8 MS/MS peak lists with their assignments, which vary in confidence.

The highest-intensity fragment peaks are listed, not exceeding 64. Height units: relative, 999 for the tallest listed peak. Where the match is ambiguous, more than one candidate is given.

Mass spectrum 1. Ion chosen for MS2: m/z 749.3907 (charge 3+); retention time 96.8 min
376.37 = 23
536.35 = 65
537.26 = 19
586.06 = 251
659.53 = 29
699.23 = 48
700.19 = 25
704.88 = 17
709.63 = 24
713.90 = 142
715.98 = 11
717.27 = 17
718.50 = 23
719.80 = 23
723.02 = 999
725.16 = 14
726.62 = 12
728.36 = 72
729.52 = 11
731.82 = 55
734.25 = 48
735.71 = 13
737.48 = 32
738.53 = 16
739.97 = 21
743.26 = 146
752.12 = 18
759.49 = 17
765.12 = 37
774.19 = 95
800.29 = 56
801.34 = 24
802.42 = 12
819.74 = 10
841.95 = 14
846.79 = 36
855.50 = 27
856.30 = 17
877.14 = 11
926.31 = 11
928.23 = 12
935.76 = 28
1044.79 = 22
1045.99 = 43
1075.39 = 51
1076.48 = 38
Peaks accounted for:
- y2, 536.35
- y2 M+1, 537.26
- b7++, 586.06
- b8++, 659.53
- y3, 699.23
- y3 M+1, 700.19
- b9++, 723.02
- b4-NH3, 728.36
- b4-NH3 M+1, 729.52
- parent-H2O+++, 743.26
- b10++, 774.19
- y4, 800.29
- y4 M+1, 801.34
- b11++, 855.50
- y6, 1075.39
- y6 M+1, 1076.48
Ranking: {"(+229.16)-VRPYYFDFQTYC(+57.02)K(+229.16) via the M+1 peak": "99%"}

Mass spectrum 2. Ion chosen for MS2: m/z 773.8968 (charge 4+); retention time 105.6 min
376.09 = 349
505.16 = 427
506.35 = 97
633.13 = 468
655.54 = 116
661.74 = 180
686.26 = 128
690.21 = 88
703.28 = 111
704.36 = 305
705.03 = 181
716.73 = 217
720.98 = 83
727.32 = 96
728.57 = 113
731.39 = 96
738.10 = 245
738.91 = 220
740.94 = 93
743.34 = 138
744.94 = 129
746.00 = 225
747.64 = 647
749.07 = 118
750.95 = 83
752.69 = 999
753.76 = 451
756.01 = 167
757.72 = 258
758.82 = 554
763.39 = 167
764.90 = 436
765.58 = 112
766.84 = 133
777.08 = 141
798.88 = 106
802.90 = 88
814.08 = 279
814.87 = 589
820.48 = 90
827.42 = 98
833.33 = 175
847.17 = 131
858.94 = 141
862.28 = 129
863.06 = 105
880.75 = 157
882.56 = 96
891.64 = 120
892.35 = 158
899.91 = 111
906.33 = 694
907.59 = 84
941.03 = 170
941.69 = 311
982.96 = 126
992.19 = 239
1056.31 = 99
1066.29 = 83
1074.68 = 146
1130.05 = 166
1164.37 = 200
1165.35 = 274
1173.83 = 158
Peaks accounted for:
- y1, 376.09
- y2, 505.16
- y2 M+1, 506.35
- y3, 633.13
- b10++, 686.26
- b12++, 798.88
- b13++, 827.42
- y5, 833.33
- b15++, 941.69
- b16-H2O++, 982.96
- b18++, 1130.05
Ranking: {"(+229.16)-VLHYGDLDDNPQGEVTFESLQEK(+229.16) via the M+1 peak": "99%"}

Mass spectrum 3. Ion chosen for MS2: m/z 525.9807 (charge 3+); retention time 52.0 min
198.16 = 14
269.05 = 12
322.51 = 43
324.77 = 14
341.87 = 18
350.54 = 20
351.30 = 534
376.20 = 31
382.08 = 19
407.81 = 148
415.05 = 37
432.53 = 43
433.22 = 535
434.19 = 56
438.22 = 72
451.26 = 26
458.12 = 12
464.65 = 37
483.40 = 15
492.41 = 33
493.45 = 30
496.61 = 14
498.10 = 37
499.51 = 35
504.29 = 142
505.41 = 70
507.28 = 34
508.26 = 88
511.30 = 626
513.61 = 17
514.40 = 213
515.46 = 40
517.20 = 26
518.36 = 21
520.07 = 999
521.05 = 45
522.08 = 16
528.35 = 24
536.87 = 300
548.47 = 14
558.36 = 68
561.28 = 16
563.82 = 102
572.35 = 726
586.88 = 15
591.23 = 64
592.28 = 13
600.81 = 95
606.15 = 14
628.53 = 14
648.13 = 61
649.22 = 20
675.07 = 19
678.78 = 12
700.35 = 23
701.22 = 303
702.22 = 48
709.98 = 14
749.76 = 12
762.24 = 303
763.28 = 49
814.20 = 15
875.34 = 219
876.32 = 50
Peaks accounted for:
- y5++, 322.51
- y6++, 351.30
- y1, 376.20
- y7++, 407.81
- y2, 433.22
- y2 M+1, 434.19
- b6++, 438.22
- y8++, 464.65
- y3, 504.29
- b8++, 508.26
- parent-H2O+++, 520.07
- b9++, 536.87
- b10++, 572.35
- b3, 591.23
- b3 M+1, 592.28
- b11++, 600.81
- b4, 648.13
- b4 M+1, 649.22
- y6, 701.22
- y6 M+1, 702.22
- b5, 762.24
- b5 M+1, 763.28
- b6, 875.34
- b6 M+1, 876.32
Ranking: {"(+229.16)-VYVGNLGT(-18.01)GAGK(+229.16)": "90%"}

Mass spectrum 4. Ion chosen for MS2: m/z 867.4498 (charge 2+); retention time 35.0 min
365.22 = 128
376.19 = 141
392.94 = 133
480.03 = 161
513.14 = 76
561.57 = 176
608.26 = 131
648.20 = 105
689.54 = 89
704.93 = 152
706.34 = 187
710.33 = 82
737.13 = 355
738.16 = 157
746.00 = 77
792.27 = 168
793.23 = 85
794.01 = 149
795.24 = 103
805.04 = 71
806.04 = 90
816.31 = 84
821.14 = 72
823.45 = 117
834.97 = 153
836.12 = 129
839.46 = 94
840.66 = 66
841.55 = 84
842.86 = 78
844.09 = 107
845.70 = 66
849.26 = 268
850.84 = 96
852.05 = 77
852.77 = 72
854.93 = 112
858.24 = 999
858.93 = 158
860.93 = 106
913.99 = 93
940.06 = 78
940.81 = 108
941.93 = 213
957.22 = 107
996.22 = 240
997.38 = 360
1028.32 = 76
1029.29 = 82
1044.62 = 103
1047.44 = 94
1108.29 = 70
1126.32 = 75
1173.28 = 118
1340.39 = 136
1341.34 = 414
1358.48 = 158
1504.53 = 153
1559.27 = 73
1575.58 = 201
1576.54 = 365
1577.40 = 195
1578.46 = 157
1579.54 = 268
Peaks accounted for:
- a1, 365.22
- y1, 376.19
- b1, 392.94
- b2, 480.03
- b3, 608.26
- y4, 648.20
- b4, 737.13
- b4 M+1, 738.16
- y6, 792.27
- y6 M+1, 793.23
- b5, 794.01
- y8, 996.22
- b7, 1028.32
- y9-NH3, 1108.29
- y11 or b11-NH3, 1340.39
Ranking: {"(+229.16)-YSQEGFSGSGQK(+229.16) via the M+1 peak": "99%"}

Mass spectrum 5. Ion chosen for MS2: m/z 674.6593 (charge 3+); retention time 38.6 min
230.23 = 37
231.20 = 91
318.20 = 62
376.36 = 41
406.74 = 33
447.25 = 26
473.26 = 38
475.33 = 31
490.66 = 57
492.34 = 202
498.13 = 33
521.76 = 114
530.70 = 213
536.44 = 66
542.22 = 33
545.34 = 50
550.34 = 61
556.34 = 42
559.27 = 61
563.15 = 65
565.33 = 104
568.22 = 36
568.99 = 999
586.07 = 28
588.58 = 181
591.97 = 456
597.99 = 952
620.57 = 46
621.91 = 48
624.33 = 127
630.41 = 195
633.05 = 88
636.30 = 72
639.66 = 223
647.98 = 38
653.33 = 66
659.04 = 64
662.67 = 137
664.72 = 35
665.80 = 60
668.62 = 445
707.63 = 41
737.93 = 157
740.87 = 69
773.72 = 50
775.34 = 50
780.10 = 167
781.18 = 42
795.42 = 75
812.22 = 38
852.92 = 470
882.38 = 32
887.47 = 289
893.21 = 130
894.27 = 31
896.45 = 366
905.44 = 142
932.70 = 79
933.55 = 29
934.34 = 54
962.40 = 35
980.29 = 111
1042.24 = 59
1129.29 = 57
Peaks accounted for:
- y2, 231.20
- b2, 473.26
- b6++, 490.66
- b8+++, 492.34
- y7++, 521.76
- b9+++, 530.70
- b7++, 559.27
- y8++, 565.33
- b10+++, 568.99
- b11+++, 597.99
- y9++, 621.91
- b12+++, 630.41
- b3, 633.05
- parent-H2O+++, 668.62
- b8++, 737.93
- y11++, 775.34
- b4, 780.10
- b4 M+1, 781.18
- b9++, 795.42
- b10++, 852.92
- b11-H2O++, 887.47
- b5, 893.21
- b5 M+1, 894.27
- b11++, 896.45
- y6, 905.44
- b6, 980.29
- y7, 1042.24
- y8, 1129.29
Ranking: {"(+229.16)-NEC(+57.02)FLSHK(+229.16)DDSPD": "99%"}

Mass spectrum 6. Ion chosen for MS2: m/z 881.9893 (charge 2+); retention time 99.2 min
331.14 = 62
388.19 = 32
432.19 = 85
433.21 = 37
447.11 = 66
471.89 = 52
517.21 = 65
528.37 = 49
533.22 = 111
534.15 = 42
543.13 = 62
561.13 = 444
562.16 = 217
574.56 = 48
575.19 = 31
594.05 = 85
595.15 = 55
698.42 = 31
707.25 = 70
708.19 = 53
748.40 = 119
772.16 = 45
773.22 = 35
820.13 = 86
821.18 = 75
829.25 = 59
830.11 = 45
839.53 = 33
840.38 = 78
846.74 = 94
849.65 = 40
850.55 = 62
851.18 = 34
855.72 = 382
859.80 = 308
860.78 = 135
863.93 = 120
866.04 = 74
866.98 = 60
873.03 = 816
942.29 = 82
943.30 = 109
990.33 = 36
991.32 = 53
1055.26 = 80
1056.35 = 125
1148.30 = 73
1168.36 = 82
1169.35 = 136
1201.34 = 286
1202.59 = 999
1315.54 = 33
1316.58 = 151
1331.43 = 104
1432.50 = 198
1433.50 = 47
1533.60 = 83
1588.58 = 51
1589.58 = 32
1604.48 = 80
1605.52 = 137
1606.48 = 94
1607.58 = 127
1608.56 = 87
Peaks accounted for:
- b1, 331.14
- b2, 432.19
- y4, 447.11
- a3, 533.22
- b3-H2O, 543.13
- b3, 561.13
- b3 M+1, 562.16
- y5, 594.05
- y6, 707.25
- b5, 772.16
- y7, 820.13
- b6, 829.25
- b7, 942.29
- y9, 990.33
- b8, 1055.26
- b9, 1168.36
- y11, 1201.34
- b10, 1315.54
Ranking: {"(+229.16)-TTEPNGLLLFSQGR via the M+1 peak": "70%", "(+229.16)-TTEPN(+0.98)GLLLFSQGR": "25%"}

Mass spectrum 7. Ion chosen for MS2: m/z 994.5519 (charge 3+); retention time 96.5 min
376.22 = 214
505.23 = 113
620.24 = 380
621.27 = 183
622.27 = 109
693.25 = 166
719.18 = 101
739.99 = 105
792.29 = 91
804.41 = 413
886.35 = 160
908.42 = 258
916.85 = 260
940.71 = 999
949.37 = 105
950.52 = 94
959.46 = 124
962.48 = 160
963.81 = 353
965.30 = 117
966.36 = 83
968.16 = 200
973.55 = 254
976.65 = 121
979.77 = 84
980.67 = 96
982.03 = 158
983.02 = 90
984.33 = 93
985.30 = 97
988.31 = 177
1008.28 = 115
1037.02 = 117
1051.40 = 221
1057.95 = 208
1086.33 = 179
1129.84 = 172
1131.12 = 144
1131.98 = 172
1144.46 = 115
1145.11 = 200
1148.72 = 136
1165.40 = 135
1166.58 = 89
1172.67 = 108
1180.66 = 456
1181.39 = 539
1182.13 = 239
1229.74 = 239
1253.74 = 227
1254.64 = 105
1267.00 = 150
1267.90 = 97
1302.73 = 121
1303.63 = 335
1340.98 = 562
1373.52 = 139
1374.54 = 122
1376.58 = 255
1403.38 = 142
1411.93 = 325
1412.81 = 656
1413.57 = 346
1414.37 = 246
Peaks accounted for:
- y1, 376.22
- b3, 505.23
- b4, 620.24
- b4 M+1, 621.27
- y4, 693.25
- b5, 719.18
- b13++, 804.41
- b15++, 916.85
- y7-H2O, 962.48
- b16++, 965.30
- y7, 980.67
- y8, 1051.40
- y18++, 1057.95
- y19++, 1131.12
- b20++, 1144.46
- y9, 1148.72
- b9, 1165.40
- b9 M+1, 1166.58
- y20++, 1180.66
- y22++, 1267.00
- b23++, 1302.73
- b11-H2O, 1303.63
- y11, 1373.52
- y11 M+1, 1374.54
Ranking: {"(+229.16)-AFGDVFSVIGVREPQPAASEAFVK(+229.16) via the M+2 peak": "98%"}

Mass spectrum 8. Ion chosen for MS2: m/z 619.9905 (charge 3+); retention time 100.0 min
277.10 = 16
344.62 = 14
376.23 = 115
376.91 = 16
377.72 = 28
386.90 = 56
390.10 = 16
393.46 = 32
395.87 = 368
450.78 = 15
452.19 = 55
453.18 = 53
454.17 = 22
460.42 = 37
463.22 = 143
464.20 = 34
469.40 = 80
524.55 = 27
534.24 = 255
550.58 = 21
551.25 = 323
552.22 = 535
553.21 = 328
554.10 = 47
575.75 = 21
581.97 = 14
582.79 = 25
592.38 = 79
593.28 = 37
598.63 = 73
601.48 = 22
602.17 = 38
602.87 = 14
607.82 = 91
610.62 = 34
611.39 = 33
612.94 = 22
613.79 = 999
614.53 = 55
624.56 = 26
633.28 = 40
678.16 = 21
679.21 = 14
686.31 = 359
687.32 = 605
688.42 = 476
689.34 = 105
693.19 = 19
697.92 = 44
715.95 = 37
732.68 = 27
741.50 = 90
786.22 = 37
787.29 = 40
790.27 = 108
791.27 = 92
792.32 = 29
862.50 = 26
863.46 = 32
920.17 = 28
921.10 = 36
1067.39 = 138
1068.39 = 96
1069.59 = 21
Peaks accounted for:
- y1, 376.23
- y5++, 395.87
- y2, 463.22
- y2 M+1, 464.20
- y6++, 469.40
- b6++ or y7++, 534.24
- b7++, 582.79
- y3, 592.38
- y3 M+1, 593.28
- parent-H2O+++, 613.79
- b8++, 633.28
- b3, 678.16
- b9++, 697.92
- b10++, 741.50
- y5, 790.27
- b6, 1067.39
- b6 M+1, 1068.39
Ranking: {"(+229.16)-DWFIEM(+15.99)PTESK(+229.16) via the M+1 peak": "99%"}

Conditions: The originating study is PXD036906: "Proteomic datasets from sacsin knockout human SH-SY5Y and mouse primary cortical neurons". The sample comes from Mus musculus. Proteolysis: trypsin. The peptide ions were fragmented by CID. MS2 resolution: low (0.5 m/z tolerance).